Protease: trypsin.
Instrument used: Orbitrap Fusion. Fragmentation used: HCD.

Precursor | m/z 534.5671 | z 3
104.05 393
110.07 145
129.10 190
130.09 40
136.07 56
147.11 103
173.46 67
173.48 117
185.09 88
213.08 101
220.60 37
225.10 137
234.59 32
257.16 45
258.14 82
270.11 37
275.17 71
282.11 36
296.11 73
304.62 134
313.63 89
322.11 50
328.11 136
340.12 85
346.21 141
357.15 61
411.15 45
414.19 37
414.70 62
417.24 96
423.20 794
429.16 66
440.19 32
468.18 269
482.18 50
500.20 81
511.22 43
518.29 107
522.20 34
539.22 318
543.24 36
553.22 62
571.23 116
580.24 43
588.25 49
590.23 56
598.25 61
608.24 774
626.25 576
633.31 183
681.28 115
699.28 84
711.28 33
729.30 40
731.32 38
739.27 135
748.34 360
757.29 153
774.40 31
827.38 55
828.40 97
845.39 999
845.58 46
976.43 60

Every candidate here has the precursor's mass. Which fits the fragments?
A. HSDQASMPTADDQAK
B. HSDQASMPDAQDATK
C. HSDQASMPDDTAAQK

C, which is HSDQASMPDDTAAQK. Ion matches (b and y): 15 for A, 14 for B and 18 for C.

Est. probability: 0.99
Ions assigned: M immonium 104.05; H immonium 110.07; y1-H2O 129.10; y1-NH3 130.09; y1 147.11; int(PD-CO) 185.09; int(PD) 213.08; b2 225.10; b4++ 234.59; y2-H2O 257.16; y2-NH3 258.14; b5++ 270.11; y2 275.17; b6-H2O++ 304.62; b6++ 313.63; b3-H2O 322.11; int(PDD) 328.11; b3 340.12; y3 346.21; y8-H2O++ 414.19; y4 417.24; y8++ 423.20; int(PDDT) 429.16; a4 440.19; b4 468.18; int(PDDTA) 500.20; a5 511.22; y5 518.29; b5 539.22; int(PDDTAA) 571.23; a6 598.25; b6-H2O 608.24; b6 626.25; y6 633.31; a7 729.30; y7-NH3 731.32; b7-H2O 739.27; y7 748.34; b7 757.29; y8-H2O 827.38; y8 845.39; y9 976.43